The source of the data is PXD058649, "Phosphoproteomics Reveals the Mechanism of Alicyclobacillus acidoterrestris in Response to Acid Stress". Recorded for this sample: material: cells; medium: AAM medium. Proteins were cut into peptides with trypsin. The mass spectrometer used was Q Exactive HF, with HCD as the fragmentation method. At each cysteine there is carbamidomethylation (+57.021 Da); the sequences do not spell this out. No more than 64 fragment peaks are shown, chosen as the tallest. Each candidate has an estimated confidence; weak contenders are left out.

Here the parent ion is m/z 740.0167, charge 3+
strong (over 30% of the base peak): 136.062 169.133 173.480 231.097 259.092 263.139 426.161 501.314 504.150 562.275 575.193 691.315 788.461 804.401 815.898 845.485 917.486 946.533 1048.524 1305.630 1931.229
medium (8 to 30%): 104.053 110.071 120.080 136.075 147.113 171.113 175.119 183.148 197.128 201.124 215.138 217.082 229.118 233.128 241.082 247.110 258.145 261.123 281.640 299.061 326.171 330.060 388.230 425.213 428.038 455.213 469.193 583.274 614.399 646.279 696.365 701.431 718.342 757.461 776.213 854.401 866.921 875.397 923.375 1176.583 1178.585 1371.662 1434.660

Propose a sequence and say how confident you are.
EEIDTPVEEQMIIEHYSR [firm]

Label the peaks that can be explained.
104.053 = Imm-M; 110.071 = Imm-H; 136.075 = Imm-Y; 175.119 = y1; 231.097 = a2; 241.082 = b2-H2O; 259.092 = b2; 281.640 = y4 2+; 326.171 = internal PVE; 425.213 = y3; 455.213 = internal PVEE; 469.193 = b4-H2O; 562.275 = y4; 583.274 = internal PVEEQ; 691.315 = y5; 804.401 = y6; 815.898 = y13 2+; 917.486 = y7; 1048.524 = y8; 1176.583 = y9; 1305.630 = y10; 1434.660 = y11

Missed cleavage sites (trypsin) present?
Zero missed sites.